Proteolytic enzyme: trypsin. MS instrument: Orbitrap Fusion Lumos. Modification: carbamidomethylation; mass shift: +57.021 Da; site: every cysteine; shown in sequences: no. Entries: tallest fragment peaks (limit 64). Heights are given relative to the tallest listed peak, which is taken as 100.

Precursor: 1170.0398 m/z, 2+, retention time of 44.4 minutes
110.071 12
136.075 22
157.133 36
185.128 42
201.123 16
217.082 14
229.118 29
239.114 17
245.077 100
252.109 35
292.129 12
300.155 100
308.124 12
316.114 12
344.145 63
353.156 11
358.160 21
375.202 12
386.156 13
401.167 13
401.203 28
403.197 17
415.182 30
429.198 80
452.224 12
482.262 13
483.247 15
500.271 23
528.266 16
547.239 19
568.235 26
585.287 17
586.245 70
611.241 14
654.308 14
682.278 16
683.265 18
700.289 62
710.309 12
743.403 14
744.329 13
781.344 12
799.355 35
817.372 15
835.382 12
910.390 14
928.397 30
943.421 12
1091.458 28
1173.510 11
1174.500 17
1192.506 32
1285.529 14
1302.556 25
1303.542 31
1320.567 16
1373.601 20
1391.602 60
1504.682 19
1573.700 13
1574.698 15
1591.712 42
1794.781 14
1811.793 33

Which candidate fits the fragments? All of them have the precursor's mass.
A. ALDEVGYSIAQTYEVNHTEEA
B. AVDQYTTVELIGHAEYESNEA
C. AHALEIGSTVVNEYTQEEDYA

ALDEVGYSIAQTYEVNHTEEA, choice A. How many b and y ions does each candidate match? 17 for A, 0 for B and 0 for C.

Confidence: secure
Peak assignments: 110.071 [imm. H], 136.075 [imm. Y], 157.133 [a2], 185.128 [b2], 201.123 [SI internal], 217.082 [DE-CO internal], 229.118 [LD internal], 239.114 [HT internal], 245.077 [DE internal], 252.109 [NH internal], 300.155 [b3], 308.124 [GYS internal], 344.145 [DEV internal], 353.156 [NHT internal], 358.160 [LDE internal], 401.167 [DEVG internal], 401.203 [a4], 429.198 [b4], 452.224 [VNHT internal], 500.271 [a5], 528.266 [b5], 568.235 [y5-H2O], 585.287 [b6], 586.245 [y5], 682.278 [y6-H2O], 683.265 [y6-NH3], 700.289 [y6], 744.329 [y13-NH3++], 781.344 [y7-H2O], 799.355 [y7], 817.372 [b8-H2O], 835.382 [b8], 910.390 [y8-H2O], 928.397 [y8], 1091.458 [y9], 1174.500 [y10-H2O], 1192.506 [y10], 1302.556 [y11-H2O], 1303.542 [y11-NH3], 1320.567 [y11], 1373.601 [y12-H2O], 1391.602 [y12], 1504.682 [y13], 1573.700 [y14-H2O], 1574.698 [y14-NH3], 1591.712 [y14], 1794.781 [y16-NH3], 1811.793 [y16]